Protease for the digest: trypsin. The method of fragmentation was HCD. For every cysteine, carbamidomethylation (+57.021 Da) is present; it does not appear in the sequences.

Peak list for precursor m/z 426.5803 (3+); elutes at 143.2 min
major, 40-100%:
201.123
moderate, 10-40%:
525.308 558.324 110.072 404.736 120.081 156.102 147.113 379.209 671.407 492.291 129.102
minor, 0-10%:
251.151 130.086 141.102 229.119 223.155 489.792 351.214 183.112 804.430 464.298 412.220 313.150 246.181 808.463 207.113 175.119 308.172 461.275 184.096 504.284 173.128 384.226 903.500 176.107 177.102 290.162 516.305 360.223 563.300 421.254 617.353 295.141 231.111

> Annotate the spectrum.
y1	147.113
y2	246.181
y3	360.223
y4	461.275
y5	558.324
y6	671.407
y7	808.463
y7++	404.736
y9++	489.792
y10++	525.308
b2	229.119
y1-H2O	129.102
y1-NH3	130.086
y10-H2O++	516.305
a2	201.123
int. IH-CO	223.155
int. IH	251.151
int. PTN-H2O	295.141
int. GIH	308.172
int. PTN	313.150
int. AGIH	379.209
int. PTNV	412.220
int. GIHL	421.254
imm(H)	110.072

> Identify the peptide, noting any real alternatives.
DIAGIHLPTNVK
ID confidence: very strong
Close rivals: none close

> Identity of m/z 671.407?
Ion: y6. m/z: 671.407. Corresponds to the last 6 residues (LPTNVK), charge 1+.